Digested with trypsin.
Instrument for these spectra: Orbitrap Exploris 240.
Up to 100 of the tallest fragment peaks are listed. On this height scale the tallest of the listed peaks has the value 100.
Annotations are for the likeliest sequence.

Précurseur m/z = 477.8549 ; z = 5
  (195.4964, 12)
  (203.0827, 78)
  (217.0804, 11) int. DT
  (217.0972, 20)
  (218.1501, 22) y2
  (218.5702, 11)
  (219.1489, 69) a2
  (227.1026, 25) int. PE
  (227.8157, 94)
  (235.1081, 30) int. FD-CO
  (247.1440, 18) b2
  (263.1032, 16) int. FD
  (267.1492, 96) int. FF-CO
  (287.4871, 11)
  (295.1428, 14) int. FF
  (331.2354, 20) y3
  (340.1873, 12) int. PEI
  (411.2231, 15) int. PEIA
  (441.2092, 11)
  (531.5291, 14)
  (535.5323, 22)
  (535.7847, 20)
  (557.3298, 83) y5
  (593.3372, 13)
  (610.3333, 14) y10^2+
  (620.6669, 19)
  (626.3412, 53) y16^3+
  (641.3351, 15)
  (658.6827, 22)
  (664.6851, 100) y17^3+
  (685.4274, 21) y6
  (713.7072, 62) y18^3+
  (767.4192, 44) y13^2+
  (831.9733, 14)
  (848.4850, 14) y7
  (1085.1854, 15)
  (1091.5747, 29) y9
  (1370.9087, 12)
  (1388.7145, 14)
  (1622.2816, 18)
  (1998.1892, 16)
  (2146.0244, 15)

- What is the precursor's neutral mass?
  2384.238 Da; that is (m/z − 1.00728) times 5.

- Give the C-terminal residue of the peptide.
  Lysine (K)

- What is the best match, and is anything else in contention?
  1. VFFDTNKSNIKDQYKPEIAK (prob. 99%)

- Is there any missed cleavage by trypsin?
  The peptide has 2, after K7 and K11.

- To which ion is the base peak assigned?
  Assignment for m/z 664.6851: y17^3+, i.e. the last 17 residues (DTNKSNIKDQYKPEIAK), charge 3+.

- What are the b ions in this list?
  b2.

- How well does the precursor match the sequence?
  Theoretical m/z = 477.8548, thus error = +0.2 ppm.